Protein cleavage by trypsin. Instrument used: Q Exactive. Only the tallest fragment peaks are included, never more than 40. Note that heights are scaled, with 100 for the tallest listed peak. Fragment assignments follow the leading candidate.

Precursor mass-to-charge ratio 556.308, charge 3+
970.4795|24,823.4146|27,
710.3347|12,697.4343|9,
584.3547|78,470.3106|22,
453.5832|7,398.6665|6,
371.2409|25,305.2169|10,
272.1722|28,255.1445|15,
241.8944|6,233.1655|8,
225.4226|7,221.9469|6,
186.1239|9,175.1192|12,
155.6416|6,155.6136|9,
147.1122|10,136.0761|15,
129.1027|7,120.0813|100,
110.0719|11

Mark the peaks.
175.12 y_1
272.17 y_2
371.24 y_3
186.12 y_3^2+
470.31 y_4
584.35 y_5
697.43 y_6
710.33 b_7
823.41 b_8
970.48 b_9
255.14 y_2-NH3
129.10 a_2
110.07 H immonium
120.08 F immonium

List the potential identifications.
GVEHMVGLFINVVPR 99%

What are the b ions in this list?
b7, b8 and b9.

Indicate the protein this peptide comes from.
Surfactin synthase subunit 3 (srfAC, Q08787), residues 290 to 304.

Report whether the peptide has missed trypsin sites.
Missed sites: 0.